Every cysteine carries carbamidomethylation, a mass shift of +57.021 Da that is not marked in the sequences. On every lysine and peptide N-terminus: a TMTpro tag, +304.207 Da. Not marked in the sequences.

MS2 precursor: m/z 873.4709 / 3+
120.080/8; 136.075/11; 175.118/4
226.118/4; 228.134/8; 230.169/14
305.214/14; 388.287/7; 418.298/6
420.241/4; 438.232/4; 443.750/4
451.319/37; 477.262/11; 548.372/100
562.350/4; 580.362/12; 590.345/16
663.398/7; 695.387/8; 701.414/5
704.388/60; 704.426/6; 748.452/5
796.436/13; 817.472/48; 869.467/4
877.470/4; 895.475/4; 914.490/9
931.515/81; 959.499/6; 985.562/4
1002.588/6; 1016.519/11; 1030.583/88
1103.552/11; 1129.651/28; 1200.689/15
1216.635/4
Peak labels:
y1 +K: 451.319
y2 +E: 580.362
y3 +D: 695.387
y4 +T: 796.436
y5 +Y: 959.499
y6 +G: 1016.519
y7 +S: 1103.552
y8 +L: 1216.635
b2 +GD: 477.262
b3 +L: 590.345
b4 +N: 704.388
b5 +L: 817.472
b6 +N: 931.515
b7 +V: 1030.583
b8 +V: 1129.651
b9 +A: 1200.689
b6-NH3: 914.490
a3: 562.350
a7: 1002.588
internal LN: 228.134
imm(Y): 136.075
tag ion: 305.214
Suggested sequence: GDLNLNVVAMALSGYTDEK
Match probability: 99%
Next best: -
Calculated mass: 2617.3918 Da
Intensity explained: 72%
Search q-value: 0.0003

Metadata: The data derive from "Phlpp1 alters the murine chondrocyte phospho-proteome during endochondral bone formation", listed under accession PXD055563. Organism of origin: Mus musculus. Sample conditions: material: chondrocytes; extract: total protein (unenriched); fraction: 01. Digestion: trypsin. The instrument used was Orbitrap Fusion Lumos.